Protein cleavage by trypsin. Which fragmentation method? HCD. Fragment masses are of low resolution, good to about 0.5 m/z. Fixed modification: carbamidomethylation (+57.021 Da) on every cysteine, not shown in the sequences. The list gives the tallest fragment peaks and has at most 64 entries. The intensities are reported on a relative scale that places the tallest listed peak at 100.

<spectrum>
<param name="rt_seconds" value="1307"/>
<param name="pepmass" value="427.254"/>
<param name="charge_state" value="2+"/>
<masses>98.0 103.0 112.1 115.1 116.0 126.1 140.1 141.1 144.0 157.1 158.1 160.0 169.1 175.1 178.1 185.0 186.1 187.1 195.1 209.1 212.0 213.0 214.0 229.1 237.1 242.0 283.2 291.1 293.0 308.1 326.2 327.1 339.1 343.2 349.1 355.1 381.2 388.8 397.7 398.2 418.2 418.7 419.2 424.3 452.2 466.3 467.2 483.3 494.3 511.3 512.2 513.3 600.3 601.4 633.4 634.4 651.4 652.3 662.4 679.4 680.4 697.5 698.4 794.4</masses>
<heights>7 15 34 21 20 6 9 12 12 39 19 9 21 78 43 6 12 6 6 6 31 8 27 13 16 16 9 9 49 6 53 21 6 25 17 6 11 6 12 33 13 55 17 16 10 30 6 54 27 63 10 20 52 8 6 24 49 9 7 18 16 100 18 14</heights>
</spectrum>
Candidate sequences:
* RPSGIPAR: 99%
Intensity explained: 43%; Cleavages seen: 6 of 7; Precursor neutral mass: 852.493 Da
Marked peaks: 697.5 = y7, 175.1 = y1, 511.3 = b5, 326.2 = y3-17, 600.3 = y6, 157.1 = y1-18, 398.2 = b4, 494.3 = b5-17, 343.2 = y3, 513.3 = y5, 679.4 = b7, 698.4 = y7 isotope, 237.1 = b2-17, 418.2 = prec-18^2+, 229.1 = y2-17 or y4^2+, 381.2 = b4-17, 512.2 = b5 isotope, 601.4 = y6 isotope, 662.4 = b7-17